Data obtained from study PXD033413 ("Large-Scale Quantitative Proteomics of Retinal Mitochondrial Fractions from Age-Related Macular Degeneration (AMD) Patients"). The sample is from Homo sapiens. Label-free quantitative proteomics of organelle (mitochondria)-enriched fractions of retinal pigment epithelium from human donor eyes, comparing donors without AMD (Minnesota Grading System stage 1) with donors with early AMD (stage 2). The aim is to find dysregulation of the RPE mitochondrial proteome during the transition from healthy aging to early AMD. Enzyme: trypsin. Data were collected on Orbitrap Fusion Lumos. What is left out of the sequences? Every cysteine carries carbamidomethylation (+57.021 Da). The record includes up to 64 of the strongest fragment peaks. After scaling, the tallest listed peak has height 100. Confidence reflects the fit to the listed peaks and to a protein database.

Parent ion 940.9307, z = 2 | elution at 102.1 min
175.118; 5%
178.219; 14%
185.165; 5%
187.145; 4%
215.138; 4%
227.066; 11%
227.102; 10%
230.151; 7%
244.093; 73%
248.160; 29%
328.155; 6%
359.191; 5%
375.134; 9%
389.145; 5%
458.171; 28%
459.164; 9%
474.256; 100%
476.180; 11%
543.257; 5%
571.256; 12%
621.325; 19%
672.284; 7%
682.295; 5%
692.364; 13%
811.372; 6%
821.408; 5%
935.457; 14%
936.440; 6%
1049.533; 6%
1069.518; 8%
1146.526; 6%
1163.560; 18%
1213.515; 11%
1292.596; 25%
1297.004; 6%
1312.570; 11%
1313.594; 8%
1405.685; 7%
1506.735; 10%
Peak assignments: 248.160: y2; 474.256: y4; 621.325: y5; 692.364: y6; 821.408: y7; 935.457: y8; 1163.560: y10; 1292.596: y11; 1405.685: y12; 1506.735: y13; 244.093: b2; 375.134: b3; 476.180: b4; 230.151: y2-18; 359.191: y3-18; 1146.526: y10-17; 227.066: b2-17; 458.171: b4-18; 571.256: b5-18; 187.145: internal TI-28; 215.138: internal TI; 227.102: internal PE
Peptide candidates:
1. DQMTIEDLNEAFPETK	99%
Modified residues: none | Calculated monoisotopic mass: 1879.8510 Da | Mass error: -2.2 ppm | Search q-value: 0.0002 | Measured neutral mass: 1879.847 Da | Termini: one end was not made by the enzyme | Residues whose order the peaks leave open: D1-Q2, D7-L8, P13-E14, T15-K16